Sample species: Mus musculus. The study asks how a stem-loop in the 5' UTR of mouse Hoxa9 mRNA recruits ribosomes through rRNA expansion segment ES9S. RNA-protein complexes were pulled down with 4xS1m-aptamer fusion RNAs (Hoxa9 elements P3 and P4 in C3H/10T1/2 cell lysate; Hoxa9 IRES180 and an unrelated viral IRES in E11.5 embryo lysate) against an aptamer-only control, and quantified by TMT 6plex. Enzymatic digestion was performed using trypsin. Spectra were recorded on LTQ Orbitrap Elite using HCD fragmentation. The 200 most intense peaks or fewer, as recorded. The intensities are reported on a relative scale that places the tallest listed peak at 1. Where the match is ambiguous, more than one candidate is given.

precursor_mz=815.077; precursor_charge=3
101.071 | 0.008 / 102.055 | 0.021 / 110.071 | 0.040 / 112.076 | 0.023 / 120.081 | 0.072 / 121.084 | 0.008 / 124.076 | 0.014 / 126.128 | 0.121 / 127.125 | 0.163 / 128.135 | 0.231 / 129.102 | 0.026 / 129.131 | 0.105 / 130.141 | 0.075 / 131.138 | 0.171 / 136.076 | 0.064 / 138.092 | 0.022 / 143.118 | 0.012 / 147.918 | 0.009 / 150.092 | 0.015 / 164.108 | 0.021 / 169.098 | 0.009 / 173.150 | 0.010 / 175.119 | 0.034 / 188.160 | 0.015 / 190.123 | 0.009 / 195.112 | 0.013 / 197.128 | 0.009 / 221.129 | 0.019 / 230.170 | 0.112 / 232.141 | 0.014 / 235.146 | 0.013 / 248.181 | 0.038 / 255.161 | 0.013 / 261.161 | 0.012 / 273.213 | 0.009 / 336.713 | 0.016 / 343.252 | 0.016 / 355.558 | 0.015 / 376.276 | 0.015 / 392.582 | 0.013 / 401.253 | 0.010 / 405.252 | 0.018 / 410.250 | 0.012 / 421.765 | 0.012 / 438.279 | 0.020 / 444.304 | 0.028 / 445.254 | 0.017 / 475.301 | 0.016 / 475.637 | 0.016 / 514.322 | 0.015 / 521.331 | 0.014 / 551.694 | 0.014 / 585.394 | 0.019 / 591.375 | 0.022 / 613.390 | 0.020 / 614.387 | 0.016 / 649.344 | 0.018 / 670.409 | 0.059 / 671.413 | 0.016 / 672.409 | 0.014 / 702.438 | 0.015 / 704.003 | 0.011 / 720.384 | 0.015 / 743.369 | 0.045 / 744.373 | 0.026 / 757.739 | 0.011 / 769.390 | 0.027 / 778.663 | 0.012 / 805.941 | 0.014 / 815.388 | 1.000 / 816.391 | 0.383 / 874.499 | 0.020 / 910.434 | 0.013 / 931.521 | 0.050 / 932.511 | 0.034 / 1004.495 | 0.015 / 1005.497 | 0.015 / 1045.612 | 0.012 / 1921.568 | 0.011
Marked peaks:
tag reporter 128.135
tag reporter 131.138
tag reporter 127.125
tag reporter 126.128
whole tag 230.170
tag reporter 129.131
tag reporter 130.141
immonium F 120.081
b6+ 670.409
b9+ 931.521
y1+ 175.119
immonium E 102.055
b8+ 874.499
b5+ 613.390
a5+ 585.394
y7+ 649.344
y5+ 445.254
b6+ isotope 671.413
b1+ 343.252
b4+ 514.322
y8+ 720.384
y2+ 232.141
immonium F isotope 121.084
Matches:
- (tmt)-IGGGVGFGGLEAM(ox)NSMAGFGGVGR | 60%
- (tmt)-IGGGVGFGGLEAMNSM(ox)AGFGGVGR | 25%
Localization is not certain.
Precursor neutral mass: 2442.209 Da